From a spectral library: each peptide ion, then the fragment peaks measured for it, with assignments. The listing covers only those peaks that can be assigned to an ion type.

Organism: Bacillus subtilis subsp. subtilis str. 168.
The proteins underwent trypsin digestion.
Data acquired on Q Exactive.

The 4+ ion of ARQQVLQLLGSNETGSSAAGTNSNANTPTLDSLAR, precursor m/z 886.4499
Mz 101.0712 Int 3 "Imm-Q"
Mz 143.0812 Int 2 "AA internal"
Mz 171.1129 Int 5 "LG internal"
Mz 175.1190 Int 10 "y1"
Mz 202.0827 Int 4 "SN internal"
Mz 216.0985 Int 5 "TN internal"
Mz 226.0827 Int 2 "NE-H2O internal"
Mz 228.1354 Int 2 "QV internal"
Mz 242.1502 Int 6 "LQ internal"
Mz 244.0939 Int 4 "NE internal"
Mz 246.1562 Int 5 "y2"
Mz 388.1447 Int 4 "GSNE internal"
Mz 427.2207 Int 2 "PTLD internal"
Mz 478.2625 Int 2 "y9-H2O 2+"
Mz 484.2627 Int 3 "b4"
Mz 561.2977 Int 9 "y5"
Mz 583.3291 Int 10 "b5"
Mz 674.3856 Int 3 "y6"
Mz 696.4149 Int 12 "b6"
Mz 775.4264 Int 4 "y7"
Mz 824.4753 Int 28 "b7"
Mz 872.4835 Int 100 "y8"
Mz 909.5588 Int 3 "a8"
Mz 921.9647 Int 2 "y19-H2O 2+"
Mz 937.5595 Int 35 "b8"
Mz 973.5235 Int 10 "y9"
Mz 1022.6408 Int 4 "a9"
Mz 1050.6483 Int 22 "b9"
Mz 1069.5651 Int 3 "y10-H2O"
Mz 1070.5533 Int 8 "y10-NH3"
Mz 1087.5745 Int 20 "y10"
Mz 1107.6597 Int 10 "b10"
Mz 1141.5908 Int 3 "y11-NH3"
Mz 1158.6121 Int 7 "y11"
Mz 1272.6396 Int 3 "y12"
Mz 1437.7723 Int 10 "b13"
Mz 1631.8070 Int 2 "y16"
Est. probability: 99%

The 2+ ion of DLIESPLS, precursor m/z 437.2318
Mz 106.0502 Int 73 "y1"
Mz 157.0973 Int 4 "SP-CO internal"
Mz 183.1490 Int 15 "PL-CO internal"
Mz 185.0919 Int 9 "SP internal"
Mz 201.1236 Int 100 "a2"
Mz 211.1448 Int 10 "PL internal"
Mz 227.1747 Int 6 "LI internal"
Mz 229.1183 Int 47 "b2"
Mz 243.1344 Int 12 "IE internal"
Mz 298.1766 Int 26 "y3-H2O"
Mz 312.1554 Int 5 "IES-H2O internal"
Mz 316.1877 Int 8 "y3"
Mz 330.1651 Int 9 "IES internal"
Mz 342.2024 Int 10 "b3"
Mz 403.2157 Int 5 "y4"
Mz 471.2460 Int 8 "b4"
Mz 558.2781 Int 9 "b5"
Est. probability: 99%

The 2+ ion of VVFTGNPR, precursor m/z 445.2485
Mz 120.0809 Int 33 "Imm-F"
Mz 158.0921 Int 1 "y1-NH3"
Mz 171.1491 Int 100 "a2"
Mz 175.1195 Int 5 "y1"
Mz 199.1440 Int 29 "b2"
Mz 219.1490 Int 3 "VF-CO internal"
Mz 221.1281 Int 6 "FT-CO internal"
Mz 247.1441 Int 2 "VF internal"
Mz 249.1232 Int 5 "FT internal"
Mz 255.1457 Int 24 "y2-NH3"
Mz 272.1745 Int 32 "y2"
Mz 369.1890 Int 2 "y3-NH3"
Mz 420.1861 Int 2 "FTGN internal"
Mz 443.2367 Int 21 "y4"
Mz 526.2750 Int 1 "y5-H2O"
Mz 544.2836 Int 29 "y5"
Mz 673.3367 Int 8 "y6-H2O"
Mz 691.3521 Int 88 "y6"
Mz 790.4224 Int 8 "y7"
Est. probability: 99%

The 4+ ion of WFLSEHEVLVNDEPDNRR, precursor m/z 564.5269
Mz 102.0556 Int 13 "Imm-E"
Mz 110.0716 Int 77 "Imm-H"
Mz 120.0810 Int 80 "Imm-F"
Mz 159.0916 Int 100 "Imm-W"
Mz 175.1196 Int 45 "y1"
Mz 223.1346 Int 16 "y3 2+"
Mz 306.1610 Int 32 "a2"
Mz 329.1750 Int 12 "y5 2+"
Mz 342.2009 Int 6 "EVL internal"
Mz 393.6945 Int 13 "y6 2+"
Mz 445.2610 Int 9 "y3"
Mz 483.1820 Int 9 "SEHE internal"
Mz 640.3143 Int 6 "y5-NH3"
Mz 728.3667 Int 12 "y12 2+"
Mz 861.4058 Int 6 "y14 2+"
Mz 904.9147 Int 7 "y15 2+"
Mz 1227.6113 Int 17 "y10"
Mz 1326.6705 Int 17 "y11"
Est. probability: 99%

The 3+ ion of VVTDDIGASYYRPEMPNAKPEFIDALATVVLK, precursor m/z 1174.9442
Mz 129.1026 Int 29 "y1-H2O"
Mz 130.0866 Int 7 "y1-NH3"
Mz 147.1130 Int 16 "y1"
Mz 171.1494 Int 46 "a2"
Mz 199.1444 Int 36 "b2"
Mz 200.1413 Int 5 "AK internal"
Mz 201.1241 Int 6 "VT internal"
Mz 212.1036 Int 5 "PN internal"
Mz 227.1029 Int 8 "PE internal"
Mz 260.1971 Int 25 "y2"
Mz 283.1407 Int 9 "PNA internal"
Mz 300.1921 Int 8 "b3"
Mz 332.1089 Int 25 "TDD internal"
Mz 359.2648 Int 12 "y3"
Mz 374.1718 Int 7 "PEF internal"
Mz 411.2358 Int 14 "PNAK internal"
Mz 431.1798 Int 7 "VTDD internal"
Mz 445.1933 Int 5 "TDDI internal"
Mz 512.2345 Int 5 "b5-H2O"
Mz 530.2463 Int 25 "b5"
Mz 559.3828 Int 5 "y5"
Mz 602.2849 Int 4 "PEFID internal"
Mz 615.3376 Int 6 "a6"
Mz 625.3168 Int 4 "b6-H2O"
Mz 630.4219 Int 6 "y6"
Mz 643.3323 Int 9 "b6"
Mz 673.3199 Int 4 "PEFIDA internal"
Mz 772.4474 Int 4 "y14 2+"
Mz 814.5434 Int 8 "y8"
Mz 929.5717 Int 8 "y9"
Mz 1042.6483 Int 6 "y10"
Mz 1189.7134 Int 4 "y11"
Mz 1340.6417 Int 14 "b12"
Mz 1415.8169 Int 94 "y13"
Mz 1497.2859 Int 4 "y27 2+"
Mz 1566.7354 Int 4 "b14"
Mz 1697.7941 Int 18 "b15"
Mz 1826.0261 Int 5 "y17"
Mz 1957.0806 Int 3 "y18"
Mz 2709.2842 Int 3 "b24"
Mz 2752.4353 Int 8 "y24"
Mz 2780.3203 Int 3 "b25"
Mz 3522.8125 Int 100 "p"
Est. probability: 99%